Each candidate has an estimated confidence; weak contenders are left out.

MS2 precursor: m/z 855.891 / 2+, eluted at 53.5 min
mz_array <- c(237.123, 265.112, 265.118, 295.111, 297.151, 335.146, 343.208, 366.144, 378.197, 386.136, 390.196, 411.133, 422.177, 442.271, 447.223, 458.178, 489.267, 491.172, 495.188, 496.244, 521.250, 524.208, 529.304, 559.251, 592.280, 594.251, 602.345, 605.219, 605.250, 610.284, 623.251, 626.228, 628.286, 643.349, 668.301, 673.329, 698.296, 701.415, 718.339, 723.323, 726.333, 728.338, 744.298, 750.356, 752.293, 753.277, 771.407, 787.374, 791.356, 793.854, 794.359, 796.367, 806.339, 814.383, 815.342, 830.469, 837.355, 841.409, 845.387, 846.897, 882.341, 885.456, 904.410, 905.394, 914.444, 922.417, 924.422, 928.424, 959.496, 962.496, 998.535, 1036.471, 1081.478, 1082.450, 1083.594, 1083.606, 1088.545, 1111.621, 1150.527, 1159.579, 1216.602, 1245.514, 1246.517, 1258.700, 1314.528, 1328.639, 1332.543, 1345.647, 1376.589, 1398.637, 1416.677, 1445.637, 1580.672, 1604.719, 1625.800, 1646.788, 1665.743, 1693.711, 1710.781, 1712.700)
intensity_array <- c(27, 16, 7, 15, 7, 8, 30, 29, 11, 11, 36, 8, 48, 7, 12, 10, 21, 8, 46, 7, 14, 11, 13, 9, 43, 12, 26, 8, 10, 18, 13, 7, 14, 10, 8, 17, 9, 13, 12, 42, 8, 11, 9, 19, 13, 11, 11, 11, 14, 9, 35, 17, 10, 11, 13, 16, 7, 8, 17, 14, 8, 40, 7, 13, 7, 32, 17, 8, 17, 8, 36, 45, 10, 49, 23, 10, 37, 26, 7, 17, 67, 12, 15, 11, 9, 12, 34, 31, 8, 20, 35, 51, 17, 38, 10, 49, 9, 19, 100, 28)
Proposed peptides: {"M[+15.9949]FAEGAEEEVIVGDAK": "90%"}
Modified residues: oxidation on M1
Elemental formula: C73H115N17O28S
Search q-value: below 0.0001
Observed mass: 1709.767 Da
Stretches of unproven order: M1-F2, G13-K16
Peak annotations:
  390.196 y4
  489.267 y5
  602.345 y6
  701.415 y7
  830.469 y8
  959.496 y9
  1088.545 y10
  1159.579 y11
  1216.602 y12
  1345.647 y13
  673.329 y13²⁺
  1416.677 y14
  295.111 b2
  366.144 b3
  495.188 b4
  623.251 b6
  752.293 b7
  1328.639 y13-NH3
  559.251 b6-CH4SO
  605.250 b6-H2O
  846.897 prec-H2O²⁺
  1710.781 prec
Probable second peptide in the scan: TYLSYC[+57.0215]QAMAVSC[+57.0215]R, charge 2, m/z 855.38; its peaks: b2 265.118, y2 335.146, y3 422.177, y4 521.250, y6 723.323, y7 794.359, y8 922.417, y9 1082.450, y10 1245.514, y11 1332.543, y12 1445.637

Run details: The enzyme used for digestion was trypsin. The data come from timsTOF Pro.